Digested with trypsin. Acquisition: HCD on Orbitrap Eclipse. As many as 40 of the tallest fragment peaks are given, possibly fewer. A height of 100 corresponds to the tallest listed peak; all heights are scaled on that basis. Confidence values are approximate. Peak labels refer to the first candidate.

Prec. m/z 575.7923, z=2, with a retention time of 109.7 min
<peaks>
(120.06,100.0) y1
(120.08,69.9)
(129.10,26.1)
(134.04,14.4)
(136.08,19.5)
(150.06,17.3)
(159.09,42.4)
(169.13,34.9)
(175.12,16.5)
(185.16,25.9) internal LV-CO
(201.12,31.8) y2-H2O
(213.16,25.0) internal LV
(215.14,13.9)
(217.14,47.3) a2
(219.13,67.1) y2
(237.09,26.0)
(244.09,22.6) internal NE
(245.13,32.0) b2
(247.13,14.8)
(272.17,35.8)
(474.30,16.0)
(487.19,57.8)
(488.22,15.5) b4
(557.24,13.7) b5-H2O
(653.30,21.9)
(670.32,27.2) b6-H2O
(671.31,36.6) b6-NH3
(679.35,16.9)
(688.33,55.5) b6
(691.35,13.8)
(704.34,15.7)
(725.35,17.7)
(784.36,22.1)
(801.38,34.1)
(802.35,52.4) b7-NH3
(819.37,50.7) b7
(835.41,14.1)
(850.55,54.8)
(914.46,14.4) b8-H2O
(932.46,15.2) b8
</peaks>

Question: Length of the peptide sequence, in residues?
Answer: Length: 10 residues.

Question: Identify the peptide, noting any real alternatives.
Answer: LMNESLMLVT
ID confidence: 0.99

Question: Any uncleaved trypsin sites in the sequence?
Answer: Missed cleavages: none.

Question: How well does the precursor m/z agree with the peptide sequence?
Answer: Calculated m/z 575.7960 implies an error of -6.4 ppm.